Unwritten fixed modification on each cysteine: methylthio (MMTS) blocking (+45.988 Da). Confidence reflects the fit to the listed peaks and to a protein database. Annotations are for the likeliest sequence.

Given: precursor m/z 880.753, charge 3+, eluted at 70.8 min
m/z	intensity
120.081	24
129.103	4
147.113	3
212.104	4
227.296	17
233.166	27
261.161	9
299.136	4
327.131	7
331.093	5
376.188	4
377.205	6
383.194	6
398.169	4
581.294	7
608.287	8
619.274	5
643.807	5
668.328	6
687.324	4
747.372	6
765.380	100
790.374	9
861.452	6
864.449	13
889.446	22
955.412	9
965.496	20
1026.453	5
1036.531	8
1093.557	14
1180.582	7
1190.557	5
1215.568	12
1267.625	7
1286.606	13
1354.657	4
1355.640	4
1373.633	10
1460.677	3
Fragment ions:
mz,ion
147.113,y1
377.205,y3
581.294,y5
668.328,y6
765.380,y7
383.194,y7++
864.449,y8
965.496,y9
1036.531,y10
1093.557,y11
1180.582,y12
1267.625,y13
1354.657,y14
1190.557,y23++
261.161,b2
376.188,b3
790.374,b6
889.446,b7
1215.568,b10
608.287,b10++
1286.606,b11
643.807,b11++
1373.633,b12
687.324,b12++
1460.677,b13
129.103,y1-H2O
747.372,y7-H2O
1355.640,b12-H2O
233.166,a2
861.452,a7
212.104,internal-PN
327.131,internal-PND
398.169,internal-PNDA
619.274,internal-PSGFTE
120.081,immonium F
Interpretation: FLDEERVPNDASSSGATVPSGFTEK
Reliability: 99%
PTMs: none; Elemental formula: C113H174N30O43; Share of listed intensity explained: 91%; Cleavages seen: 17 of 24; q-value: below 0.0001; Measured neutral mass: 2639.237 Da; Order taken from the database: F1-L2, E4-R6, P8-D10, G21-F22, T23-E24

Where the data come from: Sample source (organism): Arabidopsis thaliana. Recorded for this sample: strain: Col-0; material: seedlings, 7-day-old; extract: streptavidin pull-down of biotinylated proteins, on-bead trypsin digest. Cleavage enzyme: trypsin. The spectra come from Orbitrap Exploris 480, and fragmentation was by HCD.